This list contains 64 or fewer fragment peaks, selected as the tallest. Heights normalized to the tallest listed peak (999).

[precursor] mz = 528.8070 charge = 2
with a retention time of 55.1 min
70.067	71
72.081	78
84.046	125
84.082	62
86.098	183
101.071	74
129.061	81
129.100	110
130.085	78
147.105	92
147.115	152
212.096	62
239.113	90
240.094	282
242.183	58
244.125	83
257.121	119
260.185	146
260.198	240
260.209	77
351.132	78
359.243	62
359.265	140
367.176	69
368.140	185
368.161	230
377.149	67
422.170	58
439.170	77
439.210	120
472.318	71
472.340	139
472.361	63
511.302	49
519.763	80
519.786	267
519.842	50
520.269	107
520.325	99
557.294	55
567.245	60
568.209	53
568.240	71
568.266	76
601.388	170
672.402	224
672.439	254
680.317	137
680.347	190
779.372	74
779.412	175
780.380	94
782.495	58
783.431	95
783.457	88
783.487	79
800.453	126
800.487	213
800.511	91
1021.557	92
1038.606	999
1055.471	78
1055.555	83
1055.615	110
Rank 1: QQQAELVLK
Match probability: 99%
Other contenders: none in contention
PTMs: none; Precursor mass error: +1.8 ppm; Share of listed intensity explained: 50%; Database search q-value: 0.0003; Protein's organism: Limosilactobacillus reuteri; Measured neutral mass: 1055.599 Da; Order not fixed by the main ion series: none
Marked peaks:
  147.12 y1
  260.20 y2
  359.27 y3
  472.34 y4
  601.39 y5
  672.44 y6
  800.49 y7
  257.12 b2
  129.10 y1-H2O
  130.09 y1-NH3
  242.18 y2-H2O
  782.50 y7-H2O
  783.46 y7-NH3
  239.11 b2-H2O
  240.09 b2-NH3
  367.18 b3-H2O
  368.16 b3-NH3
  439.21 b4-NH3
  567.25 b5-H2O
  568.24 b5-NH3
  680.35 b6-H2O
  779.41 b7-H2O
  780.38 b7-NH3
  101.07 a1
  519.79 p-H2O^2
  72.08 immonium V
  84.05 immonium E-H2O
  84.08 immonium K-NH3
  86.10 immonium L/I

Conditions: The sample: organism: Lactobacillus reuteri; strain: ATCC 23272; material: cell pellet; time: 60 h growth; medium: MRS broth, anaerobic. Cleavage enzyme: trypsin. The data come from TripleTOF 5600.